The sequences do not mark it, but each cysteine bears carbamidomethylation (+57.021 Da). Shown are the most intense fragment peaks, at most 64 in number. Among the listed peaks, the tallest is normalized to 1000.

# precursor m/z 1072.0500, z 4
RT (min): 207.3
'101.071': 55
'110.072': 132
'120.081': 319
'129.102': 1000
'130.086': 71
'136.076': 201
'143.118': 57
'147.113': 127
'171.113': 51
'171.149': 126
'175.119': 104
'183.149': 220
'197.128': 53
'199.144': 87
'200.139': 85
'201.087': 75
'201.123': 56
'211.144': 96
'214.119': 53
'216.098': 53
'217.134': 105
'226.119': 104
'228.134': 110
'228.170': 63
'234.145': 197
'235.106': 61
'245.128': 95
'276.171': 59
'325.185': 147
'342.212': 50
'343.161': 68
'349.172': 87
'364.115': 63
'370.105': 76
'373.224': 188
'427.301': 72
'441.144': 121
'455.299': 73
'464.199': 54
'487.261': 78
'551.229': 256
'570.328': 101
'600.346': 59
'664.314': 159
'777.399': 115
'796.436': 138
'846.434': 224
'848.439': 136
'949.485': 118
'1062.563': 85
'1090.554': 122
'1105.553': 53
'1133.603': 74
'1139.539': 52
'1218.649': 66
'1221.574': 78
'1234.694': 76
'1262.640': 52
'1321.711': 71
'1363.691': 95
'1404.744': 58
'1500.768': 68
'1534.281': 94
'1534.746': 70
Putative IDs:
1. KVNIDFEPFKPINTSLYLCDNKFHTEALTALLSDDSK via the M+1 peak - 75%
2. KVNIDFEPFKPINTSLYLCDN[+0.9840]KFHTEALTALLSDDSK - 10%
3. something else - 15%
From protein: Eukaryotic peptide chain release factor subunit 1 (ETF1, P62495); Location: 109-145; Measured neutral mass: 4284.171 Da (M+1 peak)
Ions assigned (best match): y1 at 147.113, y2 at 234.145, y3 at 349.172, y4 at 464.199, y5 at 551.229, y6 at 664.314, y7 at 777.399, y8 at 848.439, y9 at 949.485, y10 at 1062.563, y11 at 1133.603, y12 at 1262.640, y13 at 1363.691, y14 at 1500.768, b2 at 228.170, b3 at 342.212, b4 at 455.299, b5 at 570.328, b7 at 846.434, b9 at 1090.554, b10 at 1218.649, y1-H2O at 129.102, y1-NH3 at 130.086, b2-NH3 at 211.144, b3-NH3 at 325.185, a4 at 427.301, int NI-CO at 200.139, int EA at 201.087, int SL at 201.123, int VN at 214.119, int NT at 216.098, int PF-CO at 217.134, int NI at 228.134, int PF at 245.128, int FK at 276.171, int NID at 343.161, int PFK at 373.224, immonium H at 110.072, immonium F at 120.081, immonium Y at 136.076

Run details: This one is from Homo sapiens. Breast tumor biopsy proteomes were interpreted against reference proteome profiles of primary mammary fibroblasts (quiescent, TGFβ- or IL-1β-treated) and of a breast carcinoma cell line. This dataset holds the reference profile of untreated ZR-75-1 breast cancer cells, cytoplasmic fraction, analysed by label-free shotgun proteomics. The sample: strain: ZR-75-1; material: cultured breast cancer cells; health: breast carcinoma cell line; method: label-free LC-MS/MS, Q Exactive. Protease: trypsin. How were the ions fragmented? By HCD.